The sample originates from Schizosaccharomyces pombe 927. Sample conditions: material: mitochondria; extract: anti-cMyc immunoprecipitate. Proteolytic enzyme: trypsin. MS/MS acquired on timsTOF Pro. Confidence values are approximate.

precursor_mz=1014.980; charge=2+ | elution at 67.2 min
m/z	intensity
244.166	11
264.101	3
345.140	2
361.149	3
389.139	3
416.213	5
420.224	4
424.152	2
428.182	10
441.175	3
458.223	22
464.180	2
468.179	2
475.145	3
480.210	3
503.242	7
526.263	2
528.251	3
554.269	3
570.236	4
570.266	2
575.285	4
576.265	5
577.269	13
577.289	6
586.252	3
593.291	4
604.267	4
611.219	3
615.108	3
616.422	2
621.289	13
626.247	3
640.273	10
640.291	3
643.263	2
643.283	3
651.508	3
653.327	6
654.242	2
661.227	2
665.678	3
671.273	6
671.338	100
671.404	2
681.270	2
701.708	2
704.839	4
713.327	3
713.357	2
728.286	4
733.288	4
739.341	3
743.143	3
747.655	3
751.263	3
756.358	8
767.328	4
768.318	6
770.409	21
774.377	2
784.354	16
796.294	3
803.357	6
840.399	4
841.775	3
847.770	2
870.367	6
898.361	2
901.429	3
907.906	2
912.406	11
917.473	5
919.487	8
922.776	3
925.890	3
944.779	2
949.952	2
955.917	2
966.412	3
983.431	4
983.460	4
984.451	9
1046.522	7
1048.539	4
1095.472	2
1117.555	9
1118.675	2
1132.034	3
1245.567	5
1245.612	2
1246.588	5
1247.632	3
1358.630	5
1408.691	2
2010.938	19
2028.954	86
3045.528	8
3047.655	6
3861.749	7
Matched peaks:
y(7)	671.338
precursor	2028.954
b(4)	458.223
y(8)	770.409
b(6)	784.354
b(5)	621.289
b(7)	912.406
y(2)	244.166
int. PASGD	428.182
y(11)	1117.555
a(6)	756.358
y(5)	503.242
y(10)	1046.522
y(7)-18	653.327
y(9)	917.473
b(11)	1358.630
y(4)	416.213
b(5)-17	604.267
b(6)-17	767.328
a(5)	593.291
y(13)^2	704.839
b(8)	983.460
int. NYY	441.175
b(8)-17	966.412
y(16)^2	907.906
y(12)	1245.612
int. TEN	345.140
y(13)	1408.691
b(9)-17	1095.472
Match: ITENYYQAEFVPASGDPK 99%
Mods: none
Formula: C92H133N21O31
Calculated mass: 2027.9476 Da
Matched intensity: 58%
Source protein: Uncharacterized protein C4H3.03c (SPAC4H3.03c, Q10211)
Position in protein: 152-169
Protein's organism: Schizosaccharomyces pombe
Measured neutral mass: 2027.945 Da